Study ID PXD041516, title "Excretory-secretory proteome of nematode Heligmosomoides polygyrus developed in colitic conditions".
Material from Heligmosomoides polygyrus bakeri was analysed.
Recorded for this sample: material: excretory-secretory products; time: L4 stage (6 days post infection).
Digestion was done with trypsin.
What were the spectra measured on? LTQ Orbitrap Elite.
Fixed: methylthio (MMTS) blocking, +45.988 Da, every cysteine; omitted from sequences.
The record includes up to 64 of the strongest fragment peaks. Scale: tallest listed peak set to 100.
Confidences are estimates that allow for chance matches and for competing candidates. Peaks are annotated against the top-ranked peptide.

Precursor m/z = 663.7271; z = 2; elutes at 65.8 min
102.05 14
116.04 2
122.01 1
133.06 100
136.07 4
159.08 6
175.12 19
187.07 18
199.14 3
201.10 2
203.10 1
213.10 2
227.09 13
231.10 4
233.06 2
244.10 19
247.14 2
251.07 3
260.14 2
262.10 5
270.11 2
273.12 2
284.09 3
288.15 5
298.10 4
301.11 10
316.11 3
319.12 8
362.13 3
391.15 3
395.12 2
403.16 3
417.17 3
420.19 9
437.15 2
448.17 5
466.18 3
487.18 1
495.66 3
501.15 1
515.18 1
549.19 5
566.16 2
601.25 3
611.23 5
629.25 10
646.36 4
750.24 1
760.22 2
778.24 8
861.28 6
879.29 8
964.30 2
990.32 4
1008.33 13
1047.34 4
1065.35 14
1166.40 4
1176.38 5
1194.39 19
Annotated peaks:
m/z 133.06: y1 +N
m/z 262.10: y2 +E
m/z 319.12: y3 +G
m/z 448.17: y4 +E
m/z 861.28: y7 +YCT
m/z 466.18: b4
m/z 629.25: b5 +Y
m/z 778.24: b6 +C
m/z 879.29: b7 +T
m/z 1008.33: b8 +E
m/z 1065.35: b9 +G
m/z 1194.39: b10 +E
m/z 244.10: y2-18
m/z 301.11: y3-18
m/z 611.23: b5-18
m/z 760.22: b6-18
m/z 990.32: b8-18
m/z 495.66: b8-18^2+
m/z 1047.34: b9-18
m/z 1176.38: b10-18
m/z 601.25: a5
m/z 1166.40: a10
m/z 187.07: EG internal
m/z 203.10: TE-28 internal
m/z 231.10: TE internal
m/z 298.10: EGE-18 internal
m/z 316.11: EGE internal
m/z 501.15: TCSY internal
m/z 102.05: immonium E
m/z 136.07: immonium Y
Possible sequences:
1. KTCSYCTEGEN (prob. 0.99)
Elemental formula: C50H79N13O21S4 | Calculated mass: 1325.4396 Da | Precursor mass error: +0.0 ppm | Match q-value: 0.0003 | Protein: ShKT domain-containing protein (HPBE_LOCUS17348, A0A183G6L3) | Protein positions: 78-88 | Species: Heligmosomoides polygyrus | Precursor neutral mass: 1325.440 Da